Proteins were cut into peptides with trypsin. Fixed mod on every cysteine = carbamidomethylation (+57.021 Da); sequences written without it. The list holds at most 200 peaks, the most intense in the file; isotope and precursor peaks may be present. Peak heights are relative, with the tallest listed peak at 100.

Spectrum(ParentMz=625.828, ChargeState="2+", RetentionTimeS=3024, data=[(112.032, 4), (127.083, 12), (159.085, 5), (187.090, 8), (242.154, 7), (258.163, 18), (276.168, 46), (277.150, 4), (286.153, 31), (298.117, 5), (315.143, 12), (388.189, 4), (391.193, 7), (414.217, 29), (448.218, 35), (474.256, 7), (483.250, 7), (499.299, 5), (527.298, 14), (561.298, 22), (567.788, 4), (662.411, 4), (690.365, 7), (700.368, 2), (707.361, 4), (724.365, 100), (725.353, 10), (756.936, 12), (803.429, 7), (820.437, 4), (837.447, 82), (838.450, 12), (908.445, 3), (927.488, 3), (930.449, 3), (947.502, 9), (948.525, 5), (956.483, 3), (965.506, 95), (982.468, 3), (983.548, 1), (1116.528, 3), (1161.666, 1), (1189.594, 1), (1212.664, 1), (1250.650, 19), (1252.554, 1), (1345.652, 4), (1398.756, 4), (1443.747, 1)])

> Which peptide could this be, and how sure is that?
VWQLYIGDTR
Confidence: 99%

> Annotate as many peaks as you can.
276.168 -> y2, 391.193 -> y3, 448.218 -> y4, 561.298 -> y5, 724.365 -> y6, 837.447 -> y7, 965.506 -> y8, 483.250 -> y8++, 286.153 -> b2, 414.217 -> b3, 527.298 -> b4, 690.365 -> b5, 803.429 -> b6, 820.437 -> y7-NH3, 947.502 -> y8-H2O, 474.256 -> y8-H2O++, 567.788 -> y9-NH3++, 258.163 -> a2, 499.299 -> a4, 1250.650 -> prec, 242.154 -> QL internal, 277.150 -> LY internal, 315.143 -> WQ internal, 838.450 -> y7 isotope

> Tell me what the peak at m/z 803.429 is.
It is b6 at m/z 803.429: the first 6 residues (VWQLYI), charge 1+.